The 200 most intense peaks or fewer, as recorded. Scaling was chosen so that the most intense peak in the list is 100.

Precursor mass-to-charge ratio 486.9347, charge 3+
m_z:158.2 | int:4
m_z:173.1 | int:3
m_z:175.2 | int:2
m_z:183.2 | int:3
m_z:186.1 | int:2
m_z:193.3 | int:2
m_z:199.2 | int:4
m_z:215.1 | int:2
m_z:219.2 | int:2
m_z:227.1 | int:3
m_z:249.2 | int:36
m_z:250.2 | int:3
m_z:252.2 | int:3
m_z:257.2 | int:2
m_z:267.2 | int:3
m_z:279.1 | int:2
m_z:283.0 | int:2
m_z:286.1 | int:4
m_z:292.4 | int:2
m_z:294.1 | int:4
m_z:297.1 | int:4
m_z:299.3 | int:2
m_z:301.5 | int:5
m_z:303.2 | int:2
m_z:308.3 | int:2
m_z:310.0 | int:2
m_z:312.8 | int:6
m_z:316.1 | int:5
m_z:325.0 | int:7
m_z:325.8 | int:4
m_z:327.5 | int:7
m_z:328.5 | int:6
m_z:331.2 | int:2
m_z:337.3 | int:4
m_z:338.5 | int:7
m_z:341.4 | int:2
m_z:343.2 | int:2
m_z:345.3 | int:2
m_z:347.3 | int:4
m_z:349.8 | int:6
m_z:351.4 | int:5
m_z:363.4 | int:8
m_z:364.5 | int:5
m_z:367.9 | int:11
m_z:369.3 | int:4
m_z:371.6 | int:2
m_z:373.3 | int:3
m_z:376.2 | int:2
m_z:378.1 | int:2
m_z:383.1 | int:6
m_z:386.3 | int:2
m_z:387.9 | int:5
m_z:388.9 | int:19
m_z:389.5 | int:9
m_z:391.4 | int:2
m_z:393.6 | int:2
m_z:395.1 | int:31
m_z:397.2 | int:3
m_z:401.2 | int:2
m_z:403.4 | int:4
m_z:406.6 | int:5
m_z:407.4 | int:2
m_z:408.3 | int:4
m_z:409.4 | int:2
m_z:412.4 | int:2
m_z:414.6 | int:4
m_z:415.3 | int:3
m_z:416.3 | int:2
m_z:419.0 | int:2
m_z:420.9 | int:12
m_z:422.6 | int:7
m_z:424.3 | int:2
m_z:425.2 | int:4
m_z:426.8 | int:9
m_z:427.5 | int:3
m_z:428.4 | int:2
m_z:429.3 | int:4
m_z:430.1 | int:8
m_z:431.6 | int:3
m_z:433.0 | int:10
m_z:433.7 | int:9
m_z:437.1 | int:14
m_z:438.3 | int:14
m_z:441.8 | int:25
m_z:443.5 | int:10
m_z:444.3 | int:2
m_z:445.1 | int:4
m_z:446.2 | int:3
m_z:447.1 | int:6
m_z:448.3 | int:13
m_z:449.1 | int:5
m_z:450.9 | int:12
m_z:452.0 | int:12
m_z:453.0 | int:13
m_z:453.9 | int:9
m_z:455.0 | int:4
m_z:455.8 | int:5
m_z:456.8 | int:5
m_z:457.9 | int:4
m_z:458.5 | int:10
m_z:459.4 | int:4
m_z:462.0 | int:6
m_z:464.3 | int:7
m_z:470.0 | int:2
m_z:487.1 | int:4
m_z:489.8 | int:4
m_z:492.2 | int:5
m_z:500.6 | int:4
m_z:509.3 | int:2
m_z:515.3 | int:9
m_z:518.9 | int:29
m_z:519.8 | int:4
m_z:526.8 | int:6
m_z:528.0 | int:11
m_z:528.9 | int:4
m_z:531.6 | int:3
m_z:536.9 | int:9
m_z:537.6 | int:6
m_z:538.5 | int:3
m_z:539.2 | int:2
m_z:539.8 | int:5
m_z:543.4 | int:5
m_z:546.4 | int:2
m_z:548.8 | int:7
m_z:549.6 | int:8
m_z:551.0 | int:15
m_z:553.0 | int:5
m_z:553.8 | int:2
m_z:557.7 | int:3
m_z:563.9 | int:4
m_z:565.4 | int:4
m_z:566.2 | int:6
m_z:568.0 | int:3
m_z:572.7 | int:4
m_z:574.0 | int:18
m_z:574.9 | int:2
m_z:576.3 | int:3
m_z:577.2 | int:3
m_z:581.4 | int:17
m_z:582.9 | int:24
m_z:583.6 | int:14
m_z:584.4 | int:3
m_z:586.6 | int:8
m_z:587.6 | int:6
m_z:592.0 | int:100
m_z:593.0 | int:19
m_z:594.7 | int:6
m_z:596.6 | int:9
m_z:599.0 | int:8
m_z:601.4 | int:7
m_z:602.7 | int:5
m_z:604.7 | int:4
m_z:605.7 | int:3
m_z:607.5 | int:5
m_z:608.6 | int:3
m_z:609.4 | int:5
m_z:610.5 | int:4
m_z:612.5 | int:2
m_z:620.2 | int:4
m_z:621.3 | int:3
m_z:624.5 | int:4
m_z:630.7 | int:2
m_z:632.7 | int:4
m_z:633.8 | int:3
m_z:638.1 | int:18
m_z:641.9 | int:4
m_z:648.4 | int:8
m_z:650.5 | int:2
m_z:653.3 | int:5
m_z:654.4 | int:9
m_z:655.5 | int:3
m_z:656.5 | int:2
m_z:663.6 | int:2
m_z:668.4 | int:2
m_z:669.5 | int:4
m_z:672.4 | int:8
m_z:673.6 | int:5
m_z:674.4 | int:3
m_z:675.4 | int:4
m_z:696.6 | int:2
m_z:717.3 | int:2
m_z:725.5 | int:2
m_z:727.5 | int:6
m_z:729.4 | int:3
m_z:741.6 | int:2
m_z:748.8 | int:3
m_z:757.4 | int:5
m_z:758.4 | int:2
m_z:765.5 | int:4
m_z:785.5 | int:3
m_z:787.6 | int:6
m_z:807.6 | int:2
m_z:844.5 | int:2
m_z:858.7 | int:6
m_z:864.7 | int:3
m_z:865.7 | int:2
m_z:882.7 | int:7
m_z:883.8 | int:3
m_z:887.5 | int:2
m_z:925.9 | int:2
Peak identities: 175.2 y1 | 249.2 a2 | 363.4 y3 | 395.1 y11^3 | 420.9 b8-18^2 | 433.0 y8-18^2 or y12^3 | 441.8 y8^2 | 448.3 a4 | 464.3 y4 | 518.9 y10-18^2 | 528.0 y10^2 | 592.0 y11^2 | 648.4 y12^2 | 672.4 y6
Proposed peptide: YIKATPIAHTMGR
Estimated confidence: firm
Other candidates: none
Modified residues: none
Formula: C65H107N19O17S
Theoretical neutral mass: 1457.7813 Da
Error: +0.7 ppm
Explained intensity: 25%
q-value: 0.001
Protein: Small ribosomal subunit protein uS7 (rps7, A0A8T5C136)
Residues: 43-55
Observed mass: 1457.782 Da
Order not fixed by the main ion series: A4-T5, P6-I7, A8-H9, M11-G12

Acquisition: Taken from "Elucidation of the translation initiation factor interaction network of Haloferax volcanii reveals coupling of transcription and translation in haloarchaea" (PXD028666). Sample species: Haloferax volcanii. Proteins were digested with trypsin. The mass spectrometer used was LTQ Orbitrap Velos, with CID as the fragmentation method. Expect fragment mass errors of up to 0.5 m/z.